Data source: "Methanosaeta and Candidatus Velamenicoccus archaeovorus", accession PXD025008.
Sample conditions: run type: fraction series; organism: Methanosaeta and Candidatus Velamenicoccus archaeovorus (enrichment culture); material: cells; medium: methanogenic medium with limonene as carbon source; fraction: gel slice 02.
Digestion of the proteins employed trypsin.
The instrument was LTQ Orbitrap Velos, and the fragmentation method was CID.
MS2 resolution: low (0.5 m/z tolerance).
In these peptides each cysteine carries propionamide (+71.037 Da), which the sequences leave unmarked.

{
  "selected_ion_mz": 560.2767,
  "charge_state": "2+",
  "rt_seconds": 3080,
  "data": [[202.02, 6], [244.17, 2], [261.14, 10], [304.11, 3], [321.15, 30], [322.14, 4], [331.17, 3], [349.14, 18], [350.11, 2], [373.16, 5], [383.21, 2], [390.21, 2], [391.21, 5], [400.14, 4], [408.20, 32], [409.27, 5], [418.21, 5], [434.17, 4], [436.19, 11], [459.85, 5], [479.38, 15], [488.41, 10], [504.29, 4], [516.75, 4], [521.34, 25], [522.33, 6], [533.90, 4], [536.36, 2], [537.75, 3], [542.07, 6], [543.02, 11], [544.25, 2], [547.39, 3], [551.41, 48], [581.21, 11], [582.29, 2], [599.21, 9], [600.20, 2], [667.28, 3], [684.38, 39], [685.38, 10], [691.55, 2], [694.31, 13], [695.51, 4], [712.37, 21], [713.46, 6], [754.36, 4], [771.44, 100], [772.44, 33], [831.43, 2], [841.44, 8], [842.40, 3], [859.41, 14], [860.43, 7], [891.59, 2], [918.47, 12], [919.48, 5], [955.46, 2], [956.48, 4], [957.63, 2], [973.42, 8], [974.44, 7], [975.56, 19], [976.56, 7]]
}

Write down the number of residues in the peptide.
A total of 10 residues.

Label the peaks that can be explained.
261.14 -> y2 +NK, 408.20 -> y3 +F, 521.34 -> y4 +L, 684.38 -> y5 +Y, 771.44 -> y6 +S, 918.47 -> y7 +F, 459.85 -> y7^2, 975.56 -> y8 +G, 488.41 -> y8^2, 516.75 -> y9^2 +G, 202.02 -> b3 +SGG, 349.14 -> b4 +F, 436.19 -> b5 +S, 599.21 -> b6 +Y, 712.37 -> b7 +L, 859.41 -> b8 +F, 973.42 -> b9 +N, 244.17 -> y2-17, 390.21 -> y3-18, 391.21 -> y3-17, 504.29 -> y4-17, 667.28 -> y5-17, 754.36 -> y6-17, 479.38 -> y8-18^2, 331.17 -> b4-18, 418.21 -> b5-18, 581.21 -> b6-18, 694.31 -> b7-18, 841.44 -> b8-18, 955.46 -> b9-18, 956.48 -> b9-17, 321.15 -> a4, 831.43 -> a8, 551.41 -> p-18^2, 350.11 -> b4 M+1, 409.27 -> y3 M+1, 522.33 -> y4 M+1, 582.29 -> b6-18 M+1, 600.20 -> b6 M+1, 685.38 -> y5 M+1, 695.51 -> b7-18 M+1, 713.46 -> b7 M+1, 772.44 -> y6 M+1, 842.40 -> b8-18 M+1, 860.43 -> b8 M+1, 919.48 -> y7 M+1, 957.63 -> b9-17 M+1, 976.56 -> y8 M+1

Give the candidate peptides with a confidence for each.
SGGFSYLFNK
Probability correct: 99%